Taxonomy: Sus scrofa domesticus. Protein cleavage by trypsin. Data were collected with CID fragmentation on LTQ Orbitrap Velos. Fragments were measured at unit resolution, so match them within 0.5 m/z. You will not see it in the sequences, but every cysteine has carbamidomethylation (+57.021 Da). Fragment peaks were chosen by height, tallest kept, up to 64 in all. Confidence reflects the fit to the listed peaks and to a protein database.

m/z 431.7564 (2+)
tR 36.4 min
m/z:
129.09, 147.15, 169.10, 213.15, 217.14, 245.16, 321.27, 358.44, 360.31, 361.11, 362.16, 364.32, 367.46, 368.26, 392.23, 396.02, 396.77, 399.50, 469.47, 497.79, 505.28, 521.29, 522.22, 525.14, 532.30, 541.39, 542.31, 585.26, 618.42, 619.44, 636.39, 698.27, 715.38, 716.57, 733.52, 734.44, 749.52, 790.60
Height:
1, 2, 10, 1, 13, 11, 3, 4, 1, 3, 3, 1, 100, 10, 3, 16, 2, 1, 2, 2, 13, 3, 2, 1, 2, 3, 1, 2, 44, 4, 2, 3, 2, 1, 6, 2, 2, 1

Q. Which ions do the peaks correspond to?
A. y6 618.42, y5 505.28, a2 or y2-NH3 217.14, b2 245.16, y6 iso1 619.44, b3 358.44, y4 392.23, y3 321.27, y1 147.15, y7 749.52

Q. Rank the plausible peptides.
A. LMIIASSK
Assignment confidence: 0.99
Competing matches: none in contention

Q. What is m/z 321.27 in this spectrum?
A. What appears at m/z 321.27 is y3, namely the last 3 residues (SSK), charge 1+.